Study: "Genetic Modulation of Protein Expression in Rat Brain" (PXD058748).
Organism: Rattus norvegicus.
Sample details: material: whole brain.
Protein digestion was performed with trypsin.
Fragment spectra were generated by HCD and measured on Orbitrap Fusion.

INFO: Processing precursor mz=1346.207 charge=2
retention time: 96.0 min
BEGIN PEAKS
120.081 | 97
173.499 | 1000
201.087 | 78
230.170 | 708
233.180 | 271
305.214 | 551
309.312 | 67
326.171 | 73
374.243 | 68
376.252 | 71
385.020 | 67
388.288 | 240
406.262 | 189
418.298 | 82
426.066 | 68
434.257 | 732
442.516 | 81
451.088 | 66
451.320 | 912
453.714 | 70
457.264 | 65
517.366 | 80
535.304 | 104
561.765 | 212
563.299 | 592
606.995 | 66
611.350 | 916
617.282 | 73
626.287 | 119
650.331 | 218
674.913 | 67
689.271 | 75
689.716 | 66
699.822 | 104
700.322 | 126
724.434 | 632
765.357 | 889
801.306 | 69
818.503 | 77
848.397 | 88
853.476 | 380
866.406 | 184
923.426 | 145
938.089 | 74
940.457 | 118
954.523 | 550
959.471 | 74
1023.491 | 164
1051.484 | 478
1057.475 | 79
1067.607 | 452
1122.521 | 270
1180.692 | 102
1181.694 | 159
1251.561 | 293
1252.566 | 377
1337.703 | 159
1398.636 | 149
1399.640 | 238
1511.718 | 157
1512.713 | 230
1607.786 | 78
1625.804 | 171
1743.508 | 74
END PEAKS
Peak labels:
- 451.320: y1
- 611.350: y2
- 724.434: y3
- 853.476: y4
- 954.523: y5
- 1067.607: y6
- 1180.692: y7
- 434.257: b1
- 563.299: b2
- 650.331: b3
- 765.357: b4
- 866.406: b5
- 923.426: b6
- 1051.484: b7
- 1122.521: b8
- 1251.561: b9
- 1398.636: b10
- 1511.718: b11
- 848.397: b5-H2O
- 1607.786: b12-NH3
- 406.262: a1
- 535.304: a2
- 1023.491: a7
- 1337.703: precursor-NH3++
- 201.087: internal AE
- 374.243: internal FLL
- 457.264: internal LLTE
- 120.081: F immonium
- 305.214: tag ion
- 1252.566: b9 iso1
- 1399.640: b10 iso1
- 1512.713: b11 iso1
Likeliest peptide: [+304.2071]-EESDTGQAEFLLLTELC[+57.0215]K[+304.2071]
Match confidence: high, 99%
Elemental formula: C105[13C]14H193N23[15N]4O40S | Calculated monoisotopic mass: 2690.3970 Da | Explained intensity: 69% | Backbone bonds with an ion: 17 of 17 | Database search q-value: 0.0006